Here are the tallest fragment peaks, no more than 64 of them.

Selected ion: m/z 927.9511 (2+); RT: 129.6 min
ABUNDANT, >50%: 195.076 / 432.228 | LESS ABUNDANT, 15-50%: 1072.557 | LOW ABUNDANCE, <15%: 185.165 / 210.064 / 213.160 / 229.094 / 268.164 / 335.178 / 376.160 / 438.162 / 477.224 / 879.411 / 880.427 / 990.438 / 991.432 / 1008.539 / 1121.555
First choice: VINNFM[Oxidation]IQGGGFEPGMK
Certainty: highly likely, 90%
Mods: oxidation on M6; Explained intensity: 56%; Bonds covered: 4 of 16; Protein: Peptidyl-prolyl cis-trans isomerase (ppiB, Q9I2U9); Location: 44-60; Species: Pseudomonas aeruginosa
Interpreted peaks:
y3	335.18
y4	432.23
y9	879.41
b2	213.16
y10-NH3	990.44
a2	185.17
internal NN	229.09
internal NNF	376.16
y10-NH3 M+1	991.43

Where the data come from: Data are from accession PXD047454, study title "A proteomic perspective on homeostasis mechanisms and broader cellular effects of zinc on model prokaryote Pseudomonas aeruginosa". Source organism: Pseudomonas aeruginosa PAO1. Recorded for this sample: material: cells; medium: M9 minimal medium; time: 16 h (mid-log phase). Protease used: trypsin. Analysis was carried out on Q Exactive.